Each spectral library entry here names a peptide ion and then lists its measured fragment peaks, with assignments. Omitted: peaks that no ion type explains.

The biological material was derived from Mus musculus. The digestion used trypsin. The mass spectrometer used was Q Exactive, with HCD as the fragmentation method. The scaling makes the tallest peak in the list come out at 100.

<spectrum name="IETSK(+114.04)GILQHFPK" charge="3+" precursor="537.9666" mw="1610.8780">
<mz>120.08 129.10 130.09 147.11 215.14 226.16 243.13 244.16 285.13 379.21 391.23 431.22 526.28 528.29 591.34 634.86 656.36 685.38 740.90 749.90 769.44 939.54</mz>
<abundance>18 39 14 30 100 19 53 92 15 8 31 11 9 20 26 28 19 59 21 35 41 58</abundance>
<label>"immonium F" "y(1)-18" "y(1)-17" "y(1)" "a(2)" "y(2)-18" "b(2)" "y(2)" "internal HF" "internal LQH" "y(3)" "internal TSK(+114.04)" "internal LQHF" "y(4)" "y(9)^2+" "y(10)^2+" "y(5)" "y(11)^2+" "y(12)-18^2+" "y(12)^2+" "y(6)" "y(8)"</label>
</spectrum>
Posterior probability: 0.99

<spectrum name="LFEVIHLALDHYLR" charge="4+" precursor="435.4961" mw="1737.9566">
<mz>120.08 175.12 201.12 223.15 229.12 233.16 249.12 251.15 277.12 288.20 294.67 350.22 364.23 366.18 379.88 417.57 444.24 451.27 479.26 500.78 569.31 588.32 625.85 675.39 703.35 816.44 887.47 1000.56</mz>
<abundance>100 10 17 16 5 29 31 36 32 5 11 5 5 14 17 5 13 24 12 15 44 25 12 13 13 14 32 26</abundance>
<label>"immonium F" "y(1)" "internal EV-28" "internal IH-28" "internal EV" "a(2)" "internal FE-28" "internal IH" "internal FE" "y(2)" "y(4)^2+" "internal VIH" "internal IHL" "internal LDH" "y(9)^3+" "y(10)^3+" "y(7)^2+" "y(3)" "internal EVIH" "y(8)^2+" "y(9)^2+" "y(4)" "y(10)^2+" "y(11)^2+" "y(5)" "y(6)" "y(7)" "y(8)"</label>
</spectrum>
Posterior probability: 0.99